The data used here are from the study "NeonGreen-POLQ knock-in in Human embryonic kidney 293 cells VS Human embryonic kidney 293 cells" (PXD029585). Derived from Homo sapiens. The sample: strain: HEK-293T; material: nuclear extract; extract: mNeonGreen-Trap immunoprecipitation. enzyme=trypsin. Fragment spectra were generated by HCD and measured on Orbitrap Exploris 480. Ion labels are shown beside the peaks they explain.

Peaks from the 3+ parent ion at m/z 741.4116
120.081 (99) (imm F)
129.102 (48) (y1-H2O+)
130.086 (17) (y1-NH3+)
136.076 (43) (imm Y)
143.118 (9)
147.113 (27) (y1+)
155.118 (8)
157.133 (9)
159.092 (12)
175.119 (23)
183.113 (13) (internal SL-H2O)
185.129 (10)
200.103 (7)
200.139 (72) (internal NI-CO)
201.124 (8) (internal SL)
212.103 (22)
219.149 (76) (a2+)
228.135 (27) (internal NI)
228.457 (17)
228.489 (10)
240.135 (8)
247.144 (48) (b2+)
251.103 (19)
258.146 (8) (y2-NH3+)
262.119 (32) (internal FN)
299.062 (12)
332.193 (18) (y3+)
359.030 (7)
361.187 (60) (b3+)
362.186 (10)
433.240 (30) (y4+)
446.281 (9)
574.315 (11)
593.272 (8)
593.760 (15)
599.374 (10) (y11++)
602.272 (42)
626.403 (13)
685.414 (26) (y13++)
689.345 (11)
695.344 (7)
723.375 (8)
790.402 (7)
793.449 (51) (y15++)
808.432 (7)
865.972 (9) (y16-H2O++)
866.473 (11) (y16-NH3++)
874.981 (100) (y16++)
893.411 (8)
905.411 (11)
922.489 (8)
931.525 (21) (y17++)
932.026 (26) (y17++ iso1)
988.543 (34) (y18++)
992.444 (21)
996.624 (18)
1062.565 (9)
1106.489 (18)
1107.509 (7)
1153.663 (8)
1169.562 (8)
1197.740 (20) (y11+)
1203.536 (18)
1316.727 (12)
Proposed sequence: VFNIYTDATPLRVSLVTGQK (90%)
Mods: none | Monoisotopic mass: 2221.2107 Da | Backbone bonds with an ion: 9 of 19 | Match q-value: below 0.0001 | From protein: ATP-dependent RNA helicase DDX51 (DDX51, Q8N8A6)